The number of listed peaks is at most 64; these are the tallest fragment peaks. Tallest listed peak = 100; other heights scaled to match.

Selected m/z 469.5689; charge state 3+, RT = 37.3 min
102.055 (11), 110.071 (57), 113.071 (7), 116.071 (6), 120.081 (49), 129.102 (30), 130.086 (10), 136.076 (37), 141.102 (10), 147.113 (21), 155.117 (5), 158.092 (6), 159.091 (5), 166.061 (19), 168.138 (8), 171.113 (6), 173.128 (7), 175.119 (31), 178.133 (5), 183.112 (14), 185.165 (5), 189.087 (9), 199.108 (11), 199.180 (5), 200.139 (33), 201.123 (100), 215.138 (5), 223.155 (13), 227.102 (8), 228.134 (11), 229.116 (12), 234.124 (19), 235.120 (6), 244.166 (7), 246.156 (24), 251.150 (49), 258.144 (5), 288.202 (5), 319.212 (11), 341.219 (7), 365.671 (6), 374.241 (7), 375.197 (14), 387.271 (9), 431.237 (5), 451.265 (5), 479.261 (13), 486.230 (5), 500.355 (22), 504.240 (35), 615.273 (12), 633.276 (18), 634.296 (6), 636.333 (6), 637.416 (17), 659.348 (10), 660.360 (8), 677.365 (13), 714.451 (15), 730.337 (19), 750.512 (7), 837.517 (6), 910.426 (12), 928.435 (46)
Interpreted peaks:
| m/z | ion |
|---|---|
| 175.119 | y1 +R |
| 246.156 | y2 +A |
| 375.197 | y3 +E |
| 504.240 | y4 +E |
| 633.276 | y5 +E |
| 730.337 | y6 +P |
| 365.671 | y6++ |
| 928.435 | y8 +PT |
| 229.116 | b2 +DL |
| 479.261 | b4 +LH |
| 677.365 | b6 +PT |
| 158.092 | y1-NH3 |
| 486.230 | y4-H2O |
| 615.273 | y5-H2O |
| 910.426 | y8-H2O |
| 659.348 | b6-H2O |
| 201.123 | a2 |
| 451.265 | a4 |
| 171.113 | internal PT-CO |
| 199.108 | internal PT |
| 223.155 | internal LH-CO |
| 227.102 | internal PE |
| 235.120 | internal HP |
| 251.150 | internal LH |
| 102.055 | immonium E |
| 110.071 | immonium H |
Top candidate: DLLHPTPEEEAR, 99%
Mods: none | Calculated mass: 1405.6838 Da | Precursor error: +0.8 ppm | Bonds covered: 8 of 11 | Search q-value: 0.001 | Neutral mass: 1405.685 Da | Order not shown by the fragments: D1-L2, L3-H4, P5-T6

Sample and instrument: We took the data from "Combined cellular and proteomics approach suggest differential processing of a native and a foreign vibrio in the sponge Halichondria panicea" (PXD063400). The sample: organism: Halichondria panicea; material: dissociated sponge cells. The proteins underwent trypsin digestion. Peptides were fragmented with HCD and the spectra were recorded on Q Exactive Plus.